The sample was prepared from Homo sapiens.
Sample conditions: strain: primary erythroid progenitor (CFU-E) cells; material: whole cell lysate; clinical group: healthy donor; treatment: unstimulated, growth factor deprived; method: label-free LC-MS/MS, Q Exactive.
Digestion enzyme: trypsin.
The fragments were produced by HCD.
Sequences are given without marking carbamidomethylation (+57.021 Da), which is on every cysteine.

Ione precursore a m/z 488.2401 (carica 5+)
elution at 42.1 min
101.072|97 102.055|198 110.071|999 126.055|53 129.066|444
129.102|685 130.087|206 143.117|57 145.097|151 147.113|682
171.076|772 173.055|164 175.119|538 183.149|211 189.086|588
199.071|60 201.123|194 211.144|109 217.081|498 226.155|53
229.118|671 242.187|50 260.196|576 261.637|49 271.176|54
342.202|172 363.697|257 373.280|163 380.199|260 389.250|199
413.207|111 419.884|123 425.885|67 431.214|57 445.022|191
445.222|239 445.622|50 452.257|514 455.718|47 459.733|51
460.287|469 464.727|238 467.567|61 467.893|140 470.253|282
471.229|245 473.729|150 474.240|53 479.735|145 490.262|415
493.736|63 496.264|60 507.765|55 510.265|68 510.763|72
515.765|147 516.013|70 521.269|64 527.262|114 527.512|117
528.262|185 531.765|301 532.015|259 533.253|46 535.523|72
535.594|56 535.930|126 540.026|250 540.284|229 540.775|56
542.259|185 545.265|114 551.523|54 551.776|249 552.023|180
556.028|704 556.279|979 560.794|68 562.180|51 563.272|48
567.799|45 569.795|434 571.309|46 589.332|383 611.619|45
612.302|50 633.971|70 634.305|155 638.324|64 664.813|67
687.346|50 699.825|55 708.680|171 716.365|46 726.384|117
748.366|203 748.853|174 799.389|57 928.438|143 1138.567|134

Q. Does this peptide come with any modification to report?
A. Yes, it has oxidation on M8.

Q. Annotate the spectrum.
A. [(102.055, "immonium E"), (110.071, "immonium H"), (175.119, "y1"), (189.086, "a2"), (199.071, "b2-H2O"), (217.081, "b2"), (271.176, "y2-NH3"), (363.697, "y6 2+"), (380.199, "y10 3+"), (389.250, "y3"), (425.885, "y11 3+"), (445.022, "y19 5+"), (445.222, "y19 5+ iso1"), (455.718, "y8-H2O 2+"), (460.287, "y4"), (464.727, "y8 2+"), (521.269, "y9 2+"), (560.794, "y10-H2O 2+"), (569.795, "y10 2+"), (589.332, "y5"), (638.324, "y11 2+"), (708.680, "y18 3+"), (726.384, "y6"), (748.366, "y13-H2O 2+"), (928.438, "y8")]

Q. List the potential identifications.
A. TDPPKTHM[Oxidation]THHPISDHEATLR (99%)